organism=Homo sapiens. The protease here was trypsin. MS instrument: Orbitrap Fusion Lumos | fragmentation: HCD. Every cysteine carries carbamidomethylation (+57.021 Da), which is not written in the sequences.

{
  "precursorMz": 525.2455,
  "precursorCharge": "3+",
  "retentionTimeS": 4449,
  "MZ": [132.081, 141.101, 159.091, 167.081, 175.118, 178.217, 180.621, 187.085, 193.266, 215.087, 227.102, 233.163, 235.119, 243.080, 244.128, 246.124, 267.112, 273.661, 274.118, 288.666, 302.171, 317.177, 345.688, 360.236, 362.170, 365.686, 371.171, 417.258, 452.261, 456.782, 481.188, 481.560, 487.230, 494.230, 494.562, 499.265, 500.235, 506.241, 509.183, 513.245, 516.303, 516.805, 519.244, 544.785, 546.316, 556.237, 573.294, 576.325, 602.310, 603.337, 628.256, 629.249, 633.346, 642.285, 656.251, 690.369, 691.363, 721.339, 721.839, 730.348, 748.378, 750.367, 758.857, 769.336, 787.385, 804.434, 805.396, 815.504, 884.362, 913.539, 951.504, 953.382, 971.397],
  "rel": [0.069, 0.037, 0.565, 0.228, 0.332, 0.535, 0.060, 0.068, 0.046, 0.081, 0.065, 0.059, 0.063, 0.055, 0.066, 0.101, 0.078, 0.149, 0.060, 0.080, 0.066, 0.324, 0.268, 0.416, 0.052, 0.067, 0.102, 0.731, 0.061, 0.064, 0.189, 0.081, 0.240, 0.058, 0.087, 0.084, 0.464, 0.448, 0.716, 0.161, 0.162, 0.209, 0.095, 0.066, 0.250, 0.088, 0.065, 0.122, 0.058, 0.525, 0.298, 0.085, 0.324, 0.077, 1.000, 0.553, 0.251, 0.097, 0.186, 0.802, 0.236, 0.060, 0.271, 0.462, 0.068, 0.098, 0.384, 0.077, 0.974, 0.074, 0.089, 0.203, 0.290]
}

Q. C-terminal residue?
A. Arginine, symbol R.

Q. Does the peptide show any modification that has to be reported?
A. Yes. Mods: cyclisation to pyroglutamate on the N-terminus and a diglycine remnant of ubiquitin on K10.

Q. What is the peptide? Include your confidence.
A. (-17.03)-QMEHFLDSWK(+114.04)R
Estimated probability: 0.99

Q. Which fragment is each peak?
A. 175.118: y(1) | 417.258: y(2) | 603.337: y(3) | 302.171: y(3)^2+ | 690.369: y(4) | 345.688: y(4)^2+ | 805.396: y(5) | 243.080: b(2) | 509.183: b(4) | 656.251: b(5) | 769.336: b(6) | 884.362: b(7) | 971.397: b(8) | 787.385: y(5)-H2O | 953.382: b(8)-H2O | 215.087: a(2) | 481.188: a(4) | 628.256: a(5) | 519.244: p-H2O^3+ | 246.124: internal-SW-CO | 267.112: internal-EH | 274.118: internal-SW | 513.245: internal-HFLD | 159.091: Imm-W

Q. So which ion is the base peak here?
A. The ion at m/z 656.251 is b(5), corresponding to the first 5 residues (QMEHF), charge 1+.